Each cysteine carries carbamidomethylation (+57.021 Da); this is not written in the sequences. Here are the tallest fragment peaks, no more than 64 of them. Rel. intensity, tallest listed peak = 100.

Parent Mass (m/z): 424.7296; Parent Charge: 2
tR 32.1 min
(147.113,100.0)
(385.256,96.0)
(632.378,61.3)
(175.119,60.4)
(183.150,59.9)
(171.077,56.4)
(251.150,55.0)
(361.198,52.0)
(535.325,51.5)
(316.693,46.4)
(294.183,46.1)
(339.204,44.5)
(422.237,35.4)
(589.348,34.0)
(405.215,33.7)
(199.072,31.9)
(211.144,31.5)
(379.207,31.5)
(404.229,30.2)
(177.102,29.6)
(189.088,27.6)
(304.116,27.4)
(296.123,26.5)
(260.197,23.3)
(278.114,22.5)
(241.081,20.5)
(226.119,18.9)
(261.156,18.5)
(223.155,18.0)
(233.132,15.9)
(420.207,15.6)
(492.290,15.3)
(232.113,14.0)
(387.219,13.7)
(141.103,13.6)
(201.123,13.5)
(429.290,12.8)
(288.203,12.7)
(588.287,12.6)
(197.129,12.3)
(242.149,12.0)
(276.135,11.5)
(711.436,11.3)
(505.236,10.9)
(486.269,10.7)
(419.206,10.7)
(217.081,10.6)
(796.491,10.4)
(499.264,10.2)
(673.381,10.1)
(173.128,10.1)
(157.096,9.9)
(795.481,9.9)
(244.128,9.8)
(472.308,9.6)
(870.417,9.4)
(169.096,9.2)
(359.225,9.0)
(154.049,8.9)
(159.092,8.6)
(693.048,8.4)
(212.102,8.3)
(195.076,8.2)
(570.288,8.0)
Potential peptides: {"ESPLQFK": "confident"}
Chemical formula: C39H61N9O12
Precursor mass error: +0.8 ppm
Backbone bonds with an ion: 5 of 6
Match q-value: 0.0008
Organism: Bos taurus
Measured neutral mass: 847.445 Da
Peak assignments:
147.113	y1 +K
294.183	y2 +F
422.237	y3 +Q
535.325	y4 +L
632.378	y5 +P
316.693	y5²⁺
217.081	b2 +ES
404.229	y3-H2O
405.215	y3-NH3
199.072	b2-H2O
296.123	b3-H2O
189.088	a2
339.204	PLQ internal
486.269	PLQF internal

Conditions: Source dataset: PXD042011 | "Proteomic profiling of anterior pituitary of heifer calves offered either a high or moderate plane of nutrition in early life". Origin (species): Bos taurus. Experimental condition: material: anterior pituitary; time: 21 weeks of age. The proteins were cleaved with trypsin. Spectra were recorded on Q Exactive HF using HCD fragmentation.